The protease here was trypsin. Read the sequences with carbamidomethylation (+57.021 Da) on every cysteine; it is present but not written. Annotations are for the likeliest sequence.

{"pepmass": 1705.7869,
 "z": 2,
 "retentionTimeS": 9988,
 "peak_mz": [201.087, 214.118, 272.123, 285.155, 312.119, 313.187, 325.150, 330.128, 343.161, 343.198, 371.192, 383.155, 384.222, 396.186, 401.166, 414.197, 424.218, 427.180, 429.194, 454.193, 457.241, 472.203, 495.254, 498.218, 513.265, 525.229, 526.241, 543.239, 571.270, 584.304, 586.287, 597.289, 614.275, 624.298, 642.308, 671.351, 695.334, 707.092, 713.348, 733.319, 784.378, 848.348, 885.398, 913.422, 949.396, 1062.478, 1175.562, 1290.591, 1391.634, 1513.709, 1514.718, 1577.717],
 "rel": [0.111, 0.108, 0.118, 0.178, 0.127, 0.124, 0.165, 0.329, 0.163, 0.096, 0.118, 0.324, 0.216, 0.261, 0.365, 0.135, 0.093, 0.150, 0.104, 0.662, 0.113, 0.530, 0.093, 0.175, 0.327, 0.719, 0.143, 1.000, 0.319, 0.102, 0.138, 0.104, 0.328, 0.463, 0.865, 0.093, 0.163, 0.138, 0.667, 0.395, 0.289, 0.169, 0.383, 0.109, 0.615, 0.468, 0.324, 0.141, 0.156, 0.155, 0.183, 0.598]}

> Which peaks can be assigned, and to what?
y3 (457.24), y4 (586.29), y5 (733.32), y6 (848.35), y7 (949.40), y8 (1062.48), y9 (1175.56), y10 (1290.59), y11 (1391.63), y12 (1577.72), b3 (330.13), b4 (401.17), b5 (472.20), b6 (543.24), b7 (642.31), b8 (713.35), b9 (784.38), b10 (913.42), y7-CH4SO (885.40), y12-CH4SO (1513.71), b3-H2O (312.12), b4-H2O (383.16), b5-H2O (454.19), b6-H2O (525.23), b7-H2O (624.30), b8-H2O (695.33), internal EA (201.09), internal AAA (214.12), internal EAA (272.12), internal AAAA (285.16), internal AAAV (313.19), internal EAAA (343.16), internal VAAE (371.19), y12-CH4SO M+1 (1514.72)

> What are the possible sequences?
1. EEAAAAVAAESSTGTWTTVWTDLLTDM[+15.9949]EFYK (confidence 0.99)